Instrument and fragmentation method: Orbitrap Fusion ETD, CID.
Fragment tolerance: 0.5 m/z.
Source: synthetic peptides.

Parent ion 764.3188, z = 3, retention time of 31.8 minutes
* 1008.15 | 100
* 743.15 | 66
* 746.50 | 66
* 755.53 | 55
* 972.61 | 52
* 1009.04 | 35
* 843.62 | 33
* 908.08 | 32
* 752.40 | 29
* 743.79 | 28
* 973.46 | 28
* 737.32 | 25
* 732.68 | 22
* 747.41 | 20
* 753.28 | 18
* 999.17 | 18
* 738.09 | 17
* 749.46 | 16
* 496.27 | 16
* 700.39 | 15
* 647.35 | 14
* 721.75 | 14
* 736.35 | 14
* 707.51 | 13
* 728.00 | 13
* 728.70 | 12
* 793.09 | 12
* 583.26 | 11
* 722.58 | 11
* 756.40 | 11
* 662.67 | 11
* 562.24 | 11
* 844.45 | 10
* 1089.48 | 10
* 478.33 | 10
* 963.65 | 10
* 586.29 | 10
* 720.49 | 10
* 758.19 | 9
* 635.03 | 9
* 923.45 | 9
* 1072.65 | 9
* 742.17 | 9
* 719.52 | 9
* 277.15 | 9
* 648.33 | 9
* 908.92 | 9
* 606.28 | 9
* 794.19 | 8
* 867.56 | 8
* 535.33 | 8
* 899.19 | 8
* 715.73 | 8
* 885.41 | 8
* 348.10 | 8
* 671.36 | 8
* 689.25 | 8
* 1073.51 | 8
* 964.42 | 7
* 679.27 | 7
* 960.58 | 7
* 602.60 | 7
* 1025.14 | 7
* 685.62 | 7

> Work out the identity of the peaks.
* 277.15 = b2
* 348.10 = b3
* 583.26 = y9++
* 606.28 = b5
* 647.35 = y5
* 662.67 = y10++
* 679.27 = a6
* 689.25 = b6-H2O
* 749.46 = b12++
* 793.09 = y12++
* 843.62 = y13++
* 908.08 = y14++
* 923.45 = y7
* 972.61 = y15++
* 1008.15 = y16++
* 1072.65 = y17++

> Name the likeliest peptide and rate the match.
M(+15.99)EAEETMEC(+57.02)LQEFPEHHK
ID confidence: very high, 99%

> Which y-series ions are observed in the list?
y5, y7, y9, y10, y12, y13, y14, y15, y16 and y17.